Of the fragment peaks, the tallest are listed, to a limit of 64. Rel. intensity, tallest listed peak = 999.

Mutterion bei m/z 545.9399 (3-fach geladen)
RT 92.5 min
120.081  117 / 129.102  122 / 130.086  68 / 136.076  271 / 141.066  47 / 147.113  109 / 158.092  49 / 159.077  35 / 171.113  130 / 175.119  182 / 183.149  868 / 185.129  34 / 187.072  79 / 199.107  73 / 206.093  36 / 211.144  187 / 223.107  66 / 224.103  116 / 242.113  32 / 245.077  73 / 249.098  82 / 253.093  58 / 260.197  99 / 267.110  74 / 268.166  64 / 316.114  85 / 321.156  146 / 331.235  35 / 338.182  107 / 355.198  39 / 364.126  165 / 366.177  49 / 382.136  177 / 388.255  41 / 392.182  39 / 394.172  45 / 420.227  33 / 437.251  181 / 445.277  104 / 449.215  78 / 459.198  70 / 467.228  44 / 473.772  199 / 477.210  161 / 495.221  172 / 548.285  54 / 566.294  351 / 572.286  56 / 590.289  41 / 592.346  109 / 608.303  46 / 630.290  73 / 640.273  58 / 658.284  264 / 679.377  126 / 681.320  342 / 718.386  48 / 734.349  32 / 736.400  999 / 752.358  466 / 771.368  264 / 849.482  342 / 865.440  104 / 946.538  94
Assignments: y1 (175.119), y2 (338.182), y3 (437.251), y4 (566.294), y5 (681.320), y6 (752.358), y7 (865.440), b2 (267.110), b3 (382.136), b4 (495.221), b5 (658.284), b6 (771.368), y1-NH3 (158.092), y2-NH3 (321.156), y3-NH3 (420.227), y4-H2O (548.285), y6-H2O (734.349), b2-H2O (249.098), b3-H2O (364.126), b4-H2O (477.210), b5-H2O (640.273), a4 (467.228), a5 (630.290), internal-AD-CO (159.077), internal-IA (185.129), internal-AD (187.072), internal-DE (245.077), internal-HD (253.093), internal-ADE (316.114), internal-HDL (366.177), internal-DLY (392.182), immonium Y (136.076)
Peptide matches:
* EHDLYLIADEVYR (confidence 0.99)
Chemical formula: C74H110N18O24; Calculated mass: 1634.7940 Da; Precursor mass error: +2.3 ppm; Share of listed intensity explained: 48%; Bond coverage: 11 of 12; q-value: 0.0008; Observed mass: 1634.798 Da

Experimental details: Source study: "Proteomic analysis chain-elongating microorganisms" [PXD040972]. Sample conditions: organism: Clostridium kluyveri-dominated enrichment culture; material: cell pellet; medium: mineral medium. Proteolysis: trypsin. The instrument was Q Exactive, and the fragmentation method was HCD.